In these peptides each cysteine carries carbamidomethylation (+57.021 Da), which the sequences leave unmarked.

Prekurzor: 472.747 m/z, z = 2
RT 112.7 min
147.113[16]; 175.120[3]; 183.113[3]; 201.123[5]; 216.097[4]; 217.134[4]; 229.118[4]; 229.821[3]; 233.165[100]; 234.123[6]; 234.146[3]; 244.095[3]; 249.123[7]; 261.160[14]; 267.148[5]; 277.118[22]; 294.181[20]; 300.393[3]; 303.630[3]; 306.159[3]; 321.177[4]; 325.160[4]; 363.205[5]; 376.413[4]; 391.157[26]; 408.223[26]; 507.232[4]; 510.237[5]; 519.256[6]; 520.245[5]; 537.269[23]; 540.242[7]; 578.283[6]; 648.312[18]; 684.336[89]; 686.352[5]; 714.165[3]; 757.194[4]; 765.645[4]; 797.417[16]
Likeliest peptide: FLFENFK, 0.99
Modified residues: none | Chemical formula: C48H65N9O11 | Share of listed intensity explained: 75% | Cleavages seen: 6 of 6 | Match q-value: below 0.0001 | Species: Bdellovibrio bacteriovorus | Measured neutral mass: 943.479 Da | Order not shown by the fragments: none
Interpreted peaks: 147.113 y1 | 233.165 a2 | 249.123 FE-CO internal | 261.160 b2 | 277.118 FE internal | 294.181 y2 | 391.157 FEN internal | 408.223 b3 | 519.256 b4-H2O | 520.245 y4-NH3 | 537.269 b4 | 684.336 y5 | 797.417 y6

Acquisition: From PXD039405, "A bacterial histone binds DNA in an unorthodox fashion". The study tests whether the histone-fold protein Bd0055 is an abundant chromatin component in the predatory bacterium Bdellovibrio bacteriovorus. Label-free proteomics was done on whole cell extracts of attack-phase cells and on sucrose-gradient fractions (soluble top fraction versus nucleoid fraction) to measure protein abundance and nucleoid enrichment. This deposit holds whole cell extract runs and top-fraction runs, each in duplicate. Sample details: organism: Bdellovibrio bacteriovorus; material: cells; extract: whole cell extract; method: Q Exactive, HCD, 120 min gradient. Digest: trypsin. Fragmentation: HCD.